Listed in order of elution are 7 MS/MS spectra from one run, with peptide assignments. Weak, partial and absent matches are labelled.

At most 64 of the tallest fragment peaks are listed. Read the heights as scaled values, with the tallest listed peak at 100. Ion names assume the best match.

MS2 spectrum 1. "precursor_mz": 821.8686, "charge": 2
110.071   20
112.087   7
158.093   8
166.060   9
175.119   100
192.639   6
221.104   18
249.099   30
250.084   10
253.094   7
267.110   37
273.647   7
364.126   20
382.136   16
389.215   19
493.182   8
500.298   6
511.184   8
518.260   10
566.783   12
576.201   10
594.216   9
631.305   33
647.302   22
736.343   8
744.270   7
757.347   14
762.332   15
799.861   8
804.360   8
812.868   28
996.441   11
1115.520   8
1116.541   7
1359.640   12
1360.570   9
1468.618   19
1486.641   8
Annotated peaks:
  110.07 imm H
  112.09 imm R-17
  158.09 y1-17
  175.12 y1
  249.10 b2-18
  253.09 internal HD
  267.11 b2
  364.13 b3-18
  382.14 b3
  389.22 y3
  511.18 b4
  518.26 y4
  566.78 y9^2
  594.22 b5-18
  631.31 y10^2
  647.30 y5
  757.35 y12^2
  762.33 y6
  812.87 p-18^2
  996.44 b8
  1115.52 y9-17
  1468.62 b12
Putative peptide: EHDETLRDEEVDR
Confidence in the match: secure, 99%
Other contenders: none found
Precursor error: -0.2 ppm
Cleavages seen: 9 of 12
Precursor neutral mass: 1641.723 Da

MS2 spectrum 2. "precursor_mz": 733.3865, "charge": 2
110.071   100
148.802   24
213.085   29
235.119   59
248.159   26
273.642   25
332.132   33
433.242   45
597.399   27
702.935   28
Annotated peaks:
  110.07 imm H
  213.09 internal PD
  235.12 b2
  248.16 y2
  332.13 b3-18
  433.24 y5
Putative peptide: HPDIGDSVVIGAGTK
Confidence in the match: uncertain, 60%
Other contenders: none found
Precursor neutral mass: 1464.758 Da

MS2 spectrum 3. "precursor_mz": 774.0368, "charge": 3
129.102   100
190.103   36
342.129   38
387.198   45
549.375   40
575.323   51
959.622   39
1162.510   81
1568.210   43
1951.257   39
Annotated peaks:
  342.13 internal PDE
  387.20 b3-18
  575.32 y5
  1162.51 y10
Putative peptide: KFENVPDEAKDDELDEAVTR
Confidence in the match: uncertain, 60%
Other contenders: none found
Precursor neutral mass: 2319.089 Da

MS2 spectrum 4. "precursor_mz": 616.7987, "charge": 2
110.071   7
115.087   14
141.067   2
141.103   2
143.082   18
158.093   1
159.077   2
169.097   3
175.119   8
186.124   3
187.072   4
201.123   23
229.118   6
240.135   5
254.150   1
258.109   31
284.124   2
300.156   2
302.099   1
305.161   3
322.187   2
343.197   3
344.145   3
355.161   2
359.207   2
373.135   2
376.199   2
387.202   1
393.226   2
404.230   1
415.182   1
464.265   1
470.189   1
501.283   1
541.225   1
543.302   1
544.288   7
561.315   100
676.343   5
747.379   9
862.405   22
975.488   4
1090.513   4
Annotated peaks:
  115.09 a2
  141.10 internal PA-28
  143.08 b2
  158.09 y1-17
  159.08 internal AD-28
  169.10 internal PA
  175.12 y1
  187.07 internal AD
  201.12 internal DI-28
  229.12 internal DI
  240.14 internal PAA
  258.11 b3
  284.12 internal ADP
  300.16 internal ADI
  302.10 internal DAD
  305.16 y2-17
  322.19 y2
  344.15 internal DID
  355.16 internal ADPA
  376.20 y3-17
  387.20 internal PAAF
  393.23 y3
  415.18 internal ADID
  464.27 y4
  544.29 y5-17
  561.32 y5
  676.34 y6
  747.38 y7
  862.41 y8
  975.49 y9
  1090.51 y10
Putative peptide: AADIDADPAAFR
Confidence in the match: secure, 99%
Other contenders: none found
Precursor error: -0.4 ppm
Cleavages seen: 10 of 11
Precursor neutral mass: 1231.583 Da

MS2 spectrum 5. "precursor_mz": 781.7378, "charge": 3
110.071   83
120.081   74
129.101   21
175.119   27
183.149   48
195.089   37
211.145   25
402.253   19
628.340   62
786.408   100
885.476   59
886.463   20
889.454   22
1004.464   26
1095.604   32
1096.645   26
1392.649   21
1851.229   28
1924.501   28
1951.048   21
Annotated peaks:
  120.08 imm F
  175.12 y1
  183.15 internal PL-28
  211.15 internal PL
  402.25 y3
  628.34 y5
  786.41 b7
  885.48 y8
  1095.60 y10
Putative peptide: FKPENVAEGEFPLVGTPEQVR
Confidence in the match: probable, 90%
Other contenders: none found
Precursor error: +0.4 ppm
Cleavages seen: 6 of 20
Precursor neutral mass: 2342.192 Da

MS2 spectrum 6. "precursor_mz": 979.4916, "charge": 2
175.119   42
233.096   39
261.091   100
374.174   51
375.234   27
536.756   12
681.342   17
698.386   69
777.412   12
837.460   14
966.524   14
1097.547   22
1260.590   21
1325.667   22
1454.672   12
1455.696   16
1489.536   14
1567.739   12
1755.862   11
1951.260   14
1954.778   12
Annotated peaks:
  175.12 y1
  233.10 a2
  261.09 b2
  374.17 b3
  375.23 y3
  698.39 y6
  837.46 y7-17
  1097.55 y9-17
  1260.59 b10
Putative peptide: MELLEEVMERPPESIR
Confidence in the match: probable, 90%
Other contenders: none found
Precursor error: +1.9 ppm
Cleavages seen: 5 of 15
Precursor neutral mass: 1956.969 Da

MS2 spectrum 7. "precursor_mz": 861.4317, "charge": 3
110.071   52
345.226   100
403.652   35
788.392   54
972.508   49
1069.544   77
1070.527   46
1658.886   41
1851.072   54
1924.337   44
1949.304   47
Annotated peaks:
  110.07 imm H
  345.23 y3
  788.39 y8
  972.51 y10
  1069.54 b10
Putative peptide: HLGLYLGDEAPLSDEALDAAADGIR
Confidence in the match: uncertain, 60%
Other contenders: none found
Precursor neutral mass: 2581.273 Da

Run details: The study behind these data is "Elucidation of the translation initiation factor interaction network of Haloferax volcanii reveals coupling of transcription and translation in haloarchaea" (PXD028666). The sample was taken from Haloferax volcanii. Sample conditions: material: cytoplasmic extract, nickel affinity eluate; extract: His6-tag co-affinity isolation, tryptic digest. The proteins were cleaved with trypsin. Instrument: LTQ Orbitrap Velos (fragmentation by HCD).